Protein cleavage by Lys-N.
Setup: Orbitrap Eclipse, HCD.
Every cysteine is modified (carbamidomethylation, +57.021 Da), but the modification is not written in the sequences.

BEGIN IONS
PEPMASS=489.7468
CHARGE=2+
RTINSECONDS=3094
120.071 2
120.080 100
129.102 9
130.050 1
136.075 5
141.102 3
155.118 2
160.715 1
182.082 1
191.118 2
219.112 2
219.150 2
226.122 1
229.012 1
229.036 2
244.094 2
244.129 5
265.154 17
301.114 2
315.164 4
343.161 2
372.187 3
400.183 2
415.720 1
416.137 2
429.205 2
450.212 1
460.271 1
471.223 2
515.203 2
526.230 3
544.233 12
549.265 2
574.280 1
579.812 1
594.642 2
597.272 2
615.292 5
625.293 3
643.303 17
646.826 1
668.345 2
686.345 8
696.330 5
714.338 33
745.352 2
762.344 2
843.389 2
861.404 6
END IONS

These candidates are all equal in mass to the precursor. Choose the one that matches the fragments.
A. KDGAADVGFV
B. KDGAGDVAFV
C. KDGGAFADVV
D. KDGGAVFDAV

B
b and y ions matched in the spectrum: 5 for A, 8 for B, 4 for C and 3 for D.

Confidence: very high, 99%
Assignments: F immonium (120.080), int. AF-28 (191.118), int. AF (219.112), b2-18 (226.122), int. DGA (244.094), b2 (244.129), y2 (265.154), int. DGAG (301.114), int. AGDV (343.161), b4 (372.187), b5 (429.205), b6-18 (526.230), b6 (544.233), b7-18 (625.293), b7 (643.303), a8 (686.345), b8-18 (696.330), b8 (714.338), b9-18 (843.389), b9 (861.404)